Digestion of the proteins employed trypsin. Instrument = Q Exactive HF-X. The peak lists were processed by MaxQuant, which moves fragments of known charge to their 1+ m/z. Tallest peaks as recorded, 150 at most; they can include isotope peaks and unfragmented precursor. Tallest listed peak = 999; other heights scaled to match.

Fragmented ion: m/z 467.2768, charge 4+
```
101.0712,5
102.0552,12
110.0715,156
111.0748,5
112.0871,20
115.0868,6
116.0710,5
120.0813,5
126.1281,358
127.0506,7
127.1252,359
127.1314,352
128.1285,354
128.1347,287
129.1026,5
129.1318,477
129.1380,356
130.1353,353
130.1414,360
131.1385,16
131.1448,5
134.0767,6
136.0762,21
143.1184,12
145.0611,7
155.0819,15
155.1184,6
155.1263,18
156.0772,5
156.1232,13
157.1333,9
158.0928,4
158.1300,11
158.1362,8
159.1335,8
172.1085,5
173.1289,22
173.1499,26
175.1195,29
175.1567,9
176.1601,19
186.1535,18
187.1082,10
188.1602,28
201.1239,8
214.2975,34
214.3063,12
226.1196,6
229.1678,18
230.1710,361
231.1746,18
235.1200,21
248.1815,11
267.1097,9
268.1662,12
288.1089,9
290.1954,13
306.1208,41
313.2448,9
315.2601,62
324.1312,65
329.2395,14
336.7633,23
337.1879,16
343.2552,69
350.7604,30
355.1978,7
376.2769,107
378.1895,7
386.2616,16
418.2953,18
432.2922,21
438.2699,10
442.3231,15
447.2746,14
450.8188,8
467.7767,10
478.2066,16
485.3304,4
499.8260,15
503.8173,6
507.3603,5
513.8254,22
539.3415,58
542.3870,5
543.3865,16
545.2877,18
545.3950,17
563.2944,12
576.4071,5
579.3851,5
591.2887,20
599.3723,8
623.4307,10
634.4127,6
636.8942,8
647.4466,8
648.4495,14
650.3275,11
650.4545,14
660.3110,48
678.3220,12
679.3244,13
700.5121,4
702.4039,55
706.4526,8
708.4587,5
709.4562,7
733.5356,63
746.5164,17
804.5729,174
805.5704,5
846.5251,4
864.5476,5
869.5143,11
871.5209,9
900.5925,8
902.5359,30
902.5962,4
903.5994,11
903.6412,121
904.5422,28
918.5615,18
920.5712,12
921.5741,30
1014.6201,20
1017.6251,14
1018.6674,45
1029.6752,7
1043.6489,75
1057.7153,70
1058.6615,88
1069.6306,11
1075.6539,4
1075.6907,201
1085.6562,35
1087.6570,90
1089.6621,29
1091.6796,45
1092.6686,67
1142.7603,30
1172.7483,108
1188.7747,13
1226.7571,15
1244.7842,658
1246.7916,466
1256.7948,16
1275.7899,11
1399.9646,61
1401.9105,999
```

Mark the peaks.
102.06 imm. E | 110.07 imm. H | 111.07 imm. H+i | 126.13 tag reporter | 127.13 tag reporter | 127.13 tag reporter | 128.13 tag reporter | 128.13 tag reporter | 129.13 tag reporter | 129.14 tag reporter | 130.14 tag reporter | 130.14 tag reporter | 131.14 tag reporter | 131.14 tag reporter | 230.17 whole tag | 231.17 whole tag+i | 268.17 internal PGL | 306.12 b3-H2O | 324.13 b3 | 355.20 internal PGLS | 376.28 y1 | 478.21 b5 | 563.29 a6 | 591.29 b6 | 650.33 a7 | 660.31 b7-H2O | 678.32 b7 | 733.54 y2 | 804.57 y3 | 805.57 y3+i | 903.64 y4 | 1018.67 y5 | 1058.66 y6-NH3 | 1075.69 y6 | 1188.77 y7

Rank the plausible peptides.
#1 GEHPGLSIGDVAK(+229.16)K(+229.16), 99%

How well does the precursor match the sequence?
The deviation from the calculated m/z of 467.2767 is +0.2 ppm.

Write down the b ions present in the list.
b3, b5, b6 and b7.